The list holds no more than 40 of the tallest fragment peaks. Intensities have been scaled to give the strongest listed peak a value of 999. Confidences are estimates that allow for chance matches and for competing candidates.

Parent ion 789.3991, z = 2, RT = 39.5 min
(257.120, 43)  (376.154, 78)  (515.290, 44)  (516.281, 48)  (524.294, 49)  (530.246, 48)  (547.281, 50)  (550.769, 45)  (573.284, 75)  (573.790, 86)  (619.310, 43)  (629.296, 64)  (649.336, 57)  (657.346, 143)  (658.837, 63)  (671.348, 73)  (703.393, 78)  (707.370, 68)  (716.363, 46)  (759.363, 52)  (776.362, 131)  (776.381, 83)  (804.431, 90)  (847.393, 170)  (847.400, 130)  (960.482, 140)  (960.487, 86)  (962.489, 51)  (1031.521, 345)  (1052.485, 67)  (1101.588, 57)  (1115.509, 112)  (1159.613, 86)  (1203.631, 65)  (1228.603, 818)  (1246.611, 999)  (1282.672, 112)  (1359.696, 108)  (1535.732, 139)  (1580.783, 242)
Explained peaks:
1246.611	b12
1228.603	b12-H2O
1031.521	b10
776.362	b7
847.400	b8
1359.696	b13
573.790	b11++ iso1
960.487	b9
573.284	b11++
671.348	b13-H2O++
629.296	b6
530.246	y5-NH3
Putative peptide: RQADSAFALANTIAE (high, 99%)
Modified residues: none
Elemental formula: C67H108N20O24
Monoisotopic mass: 1576.7845 Da
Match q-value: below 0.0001
Protein: O-succinylhomoserine sulfhydrylase (metZ, A0A0H3C9I9)
Location: 266-280
Organism: Caulobacter vibrioides
Neutral mass: 1576.784 Da

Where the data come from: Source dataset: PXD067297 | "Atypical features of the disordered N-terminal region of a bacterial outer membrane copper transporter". Sample origin: Caulobacter vibrioides NA1000. The digestion used trypsin. Source instrument: timsTOF Pro.